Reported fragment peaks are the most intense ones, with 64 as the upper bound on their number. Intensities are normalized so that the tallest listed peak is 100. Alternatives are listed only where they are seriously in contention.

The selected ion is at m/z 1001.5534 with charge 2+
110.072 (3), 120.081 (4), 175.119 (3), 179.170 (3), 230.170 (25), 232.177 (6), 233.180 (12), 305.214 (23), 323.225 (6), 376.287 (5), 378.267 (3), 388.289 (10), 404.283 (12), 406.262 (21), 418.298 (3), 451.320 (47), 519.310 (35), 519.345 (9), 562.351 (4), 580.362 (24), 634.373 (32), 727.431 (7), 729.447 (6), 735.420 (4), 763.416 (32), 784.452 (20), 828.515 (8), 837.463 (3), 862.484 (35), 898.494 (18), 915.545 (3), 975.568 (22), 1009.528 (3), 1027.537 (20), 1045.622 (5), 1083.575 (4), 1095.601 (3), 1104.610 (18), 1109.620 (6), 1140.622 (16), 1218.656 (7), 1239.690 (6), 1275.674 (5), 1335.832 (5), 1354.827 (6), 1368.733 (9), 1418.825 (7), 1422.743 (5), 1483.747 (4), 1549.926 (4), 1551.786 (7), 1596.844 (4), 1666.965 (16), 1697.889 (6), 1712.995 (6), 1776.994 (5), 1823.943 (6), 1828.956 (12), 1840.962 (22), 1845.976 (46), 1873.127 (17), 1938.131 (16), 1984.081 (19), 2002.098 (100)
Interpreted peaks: {"451.320": "y1", "580.362": "y2", "727.431": "y3", "784.452": "y4", "898.494": "y5", "1027.537": "y6", "1140.622": "y7", "1239.690": "y8", "1368.733": "y9", "1483.747": "y10", "1596.844": "y11", "406.262": "b1", "519.345": "b2", "634.373": "b3", "763.416": "b4", "862.484": "b5", "975.568": "b6", "1104.610": "b7", "1218.656": "b8", "1275.674": "b9", "1422.743": "b10", "1551.786": "b11", "562.351": "y2-H2O", "1009.528": "y6-H2O", "378.267": "a1", "735.420": "a4", "2002.098": "p", "120.081": "immonium F", "305.214": "whole tag"}
Putative peptide: [+304.2071]-TIDEVIENGFEK[+304.2071] [99%]
Mods: a TMTpro tag on the N-terminus and a TMTpro tag on K12 | Error: +0.3 ppm | Share of listed intensity explained: 59% | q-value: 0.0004 | Source protein: Presequence protease, mitochondrial (PITRM1, A0A9F5J351) | Protein's organism: Python bivittatus

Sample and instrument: Sample organism: Python bivittatus. Sample details: material: heart ventricle tissue; mixed: pooled feeding timepoints (TMT multiplex). The enzyme used for digestion was trypsin. MS instrument: Q Exactive HF-X. Where isotope peaks gave a fragment's charge, it was converted to its singly charged m/z.